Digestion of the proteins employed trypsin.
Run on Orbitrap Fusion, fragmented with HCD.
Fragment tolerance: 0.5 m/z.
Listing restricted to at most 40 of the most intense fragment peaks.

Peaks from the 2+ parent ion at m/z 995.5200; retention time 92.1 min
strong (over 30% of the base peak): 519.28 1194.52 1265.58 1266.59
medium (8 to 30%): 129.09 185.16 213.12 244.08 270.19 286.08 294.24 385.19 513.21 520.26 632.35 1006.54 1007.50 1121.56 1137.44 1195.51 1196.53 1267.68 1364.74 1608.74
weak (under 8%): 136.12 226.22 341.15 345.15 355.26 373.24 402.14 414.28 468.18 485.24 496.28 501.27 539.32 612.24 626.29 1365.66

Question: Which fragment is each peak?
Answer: 294.24 = y_2; 519.28 = y_5; 632.35 = y_6; 1006.54 = y_10; 1137.44 = y_11; 1194.52 = y_12; 1265.58 = y_13; 1364.74 = y_14; 213.12 = b_2; 270.19 = b_3; 626.29 = b_6; 129.09 = y_1-H2O; 501.27 = y_5-H2O; 1608.74 = b_17-NH3; 185.16 = a_2; 355.26 = a_4; 520.26 = y_5 M+1; 1195.51 = y_12 M+1; 1365.66 = y_14 M+1

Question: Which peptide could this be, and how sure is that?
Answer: IVGLDQVAGMSDTALPGAFK (0.99)

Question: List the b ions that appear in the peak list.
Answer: b2, b3 and b6.

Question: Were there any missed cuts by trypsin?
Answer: Missed cleavages: none.

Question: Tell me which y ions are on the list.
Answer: y2, y5, y6, y10, y11, y12, y13 and y14.